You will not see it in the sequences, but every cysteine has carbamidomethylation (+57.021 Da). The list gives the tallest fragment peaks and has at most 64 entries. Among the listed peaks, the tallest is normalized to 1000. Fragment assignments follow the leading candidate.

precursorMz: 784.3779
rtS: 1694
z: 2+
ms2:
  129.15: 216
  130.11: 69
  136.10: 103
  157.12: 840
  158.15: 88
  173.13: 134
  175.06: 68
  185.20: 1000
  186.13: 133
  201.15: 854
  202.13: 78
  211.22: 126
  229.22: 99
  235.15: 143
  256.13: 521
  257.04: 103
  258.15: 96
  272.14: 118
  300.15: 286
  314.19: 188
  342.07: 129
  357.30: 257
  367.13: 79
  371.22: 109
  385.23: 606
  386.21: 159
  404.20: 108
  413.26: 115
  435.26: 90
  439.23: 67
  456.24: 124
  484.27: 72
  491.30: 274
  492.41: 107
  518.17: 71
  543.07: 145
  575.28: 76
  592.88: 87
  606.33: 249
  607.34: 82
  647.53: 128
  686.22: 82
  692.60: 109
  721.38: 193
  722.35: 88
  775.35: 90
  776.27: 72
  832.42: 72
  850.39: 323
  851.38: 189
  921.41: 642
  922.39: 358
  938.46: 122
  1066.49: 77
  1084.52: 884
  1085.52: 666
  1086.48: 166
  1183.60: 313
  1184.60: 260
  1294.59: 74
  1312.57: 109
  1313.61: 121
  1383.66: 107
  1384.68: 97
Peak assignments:
404.20: y3
491.30: y4
606.33: y5
721.38: y6
850.39: y7
921.41: y8
1084.52: y9
1183.60: y10
1312.57: y11
1383.66: y12
692.60: y12++
185.20: b2
256.13: b3
385.23: b4
484.27: b5
129.15: y1-H2O
832.42: y7-H2O
1066.49: y9-H2O
1294.59: y11-H2O
367.13: b4-H2O
157.12: a2
357.30: a4
456.24: a5
775.35: p-H2O++
136.10: Imm-Y
492.41: y4 isotope
607.34: y5 isotope
722.35: y6 isotope
851.38: y7 isotope
922.39: y8 isotope
1085.52: y9 isotope
1184.60: y10 isotope
1384.68: y12 isotope
Peptide call: ALAEVYAEDDSKEK, probability 99%
Monoisotopic mass: 1566.7413 Da; Explained intensity: 68%; Bond coverage: 10 of 13; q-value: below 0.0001; Protein: Catalase-peroxidase 1 (katG1, A0R609)

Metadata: The material is from Mycolicibacterium smegmatis. Experimental condition: material: whole cells; medium: Middlebrook 7H9; time: mid-exponential phase (OD600 0.8); genotype: wild type. For digestion, trypsin was used. Acquisition instrument: Orbitrap Fusion. Fragments were measured at unit resolution, so match them within 0.5 m/z.